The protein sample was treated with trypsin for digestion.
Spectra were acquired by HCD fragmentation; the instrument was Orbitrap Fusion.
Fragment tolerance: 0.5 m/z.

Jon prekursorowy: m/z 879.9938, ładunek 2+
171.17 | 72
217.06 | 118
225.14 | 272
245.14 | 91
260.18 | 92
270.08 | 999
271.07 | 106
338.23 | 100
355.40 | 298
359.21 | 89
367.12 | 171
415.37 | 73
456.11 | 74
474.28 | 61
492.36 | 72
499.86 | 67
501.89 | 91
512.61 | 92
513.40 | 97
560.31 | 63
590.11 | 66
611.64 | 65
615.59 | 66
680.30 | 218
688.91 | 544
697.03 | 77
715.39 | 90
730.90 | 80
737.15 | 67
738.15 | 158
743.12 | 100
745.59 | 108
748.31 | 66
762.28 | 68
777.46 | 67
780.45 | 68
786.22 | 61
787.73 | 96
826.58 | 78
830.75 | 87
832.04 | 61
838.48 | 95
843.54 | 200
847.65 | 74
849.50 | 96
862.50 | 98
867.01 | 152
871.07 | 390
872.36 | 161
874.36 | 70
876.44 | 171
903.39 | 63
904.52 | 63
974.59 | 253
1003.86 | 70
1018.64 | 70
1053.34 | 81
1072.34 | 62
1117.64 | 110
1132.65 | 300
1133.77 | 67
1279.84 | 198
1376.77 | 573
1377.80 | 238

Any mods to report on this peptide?
No, nothing to report.

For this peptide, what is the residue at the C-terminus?
Lysine, K.

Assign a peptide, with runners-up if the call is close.
LGVLPFGTASWEAAVIK 0.99

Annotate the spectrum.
{"270.08": "b3", "1376.77": "y13", "688.91": "y13++", "871.07": "precursor-H2O++", "1132.65": "y11", "355.40": "a4", "974.59": "y9", "1377.80": "y13 13C", "1279.84": "y12", "745.59": "y14++", "838.48": "b9-H2O", "260.18": "y2", "359.21": "y3", "171.17": "b2", "1133.77": "y11 13C", "903.39": "y8"}

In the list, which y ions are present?
y2, y3, y8, y9, y11, y12, y13 and y14.